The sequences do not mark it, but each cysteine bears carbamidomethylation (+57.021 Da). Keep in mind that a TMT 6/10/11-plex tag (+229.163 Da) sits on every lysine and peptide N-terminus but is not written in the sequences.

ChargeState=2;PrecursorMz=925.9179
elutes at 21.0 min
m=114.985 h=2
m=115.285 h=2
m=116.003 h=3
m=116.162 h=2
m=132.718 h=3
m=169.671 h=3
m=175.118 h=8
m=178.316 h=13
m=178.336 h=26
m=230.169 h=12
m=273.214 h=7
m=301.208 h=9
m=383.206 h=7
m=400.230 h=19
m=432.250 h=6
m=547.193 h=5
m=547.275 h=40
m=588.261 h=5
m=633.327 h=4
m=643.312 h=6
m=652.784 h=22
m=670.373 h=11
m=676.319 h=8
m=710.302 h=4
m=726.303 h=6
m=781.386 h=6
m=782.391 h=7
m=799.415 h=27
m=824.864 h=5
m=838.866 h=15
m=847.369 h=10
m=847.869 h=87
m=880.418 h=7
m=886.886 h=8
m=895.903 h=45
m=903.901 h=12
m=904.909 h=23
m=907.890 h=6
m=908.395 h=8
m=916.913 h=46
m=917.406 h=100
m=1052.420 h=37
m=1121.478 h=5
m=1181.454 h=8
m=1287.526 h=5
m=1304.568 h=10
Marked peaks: 175.118 (y1), 400.230 (y3), 670.373 (y6), 799.415 (y7), 588.261 (y10(2+)), 1304.568 (y11), 652.784 (y11(2+)), 710.302 (y12(2+)), 301.208 (b1), 432.250 (b2), 547.275 (b3), 676.319 (b4), 1052.420 (b7), 1181.454 (b8), 726.303 (b11(2+)), 838.866 (b13(2+)), 383.206 (y3-NH3), 782.391 (y7-NH3), 1287.526 (y11-NH3), 273.214 (a1), 916.913 (parent-H2O(2+)), 917.406 (parent-NH3(2+)), 230.169 (cleaved tag)
Candidates, best first:
1. AMDECTDEGGRPQR - high
Theoretical neutral mass: 1849.8250 Da
Error: -2.0 ppm
Intensity explained: 59%
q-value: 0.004
From protein: Laminin subunit gamma-1 (LAMC1, P11047)
Position in protein: 36-49
Measured neutral mass: 1849.821 Da
Stretches of unproven order: C5-D7, G9-R11, P12-Q13

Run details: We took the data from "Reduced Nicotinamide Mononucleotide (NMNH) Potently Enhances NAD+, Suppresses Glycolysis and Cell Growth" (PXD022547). The sample was obtained from Homo sapiens. Conditions of this sample: material: cultured cells. Enzyme used for proteolysis: trypsin. Peptides were fragmented with HCD and the spectra were recorded on Orbitrap Fusion Lumos.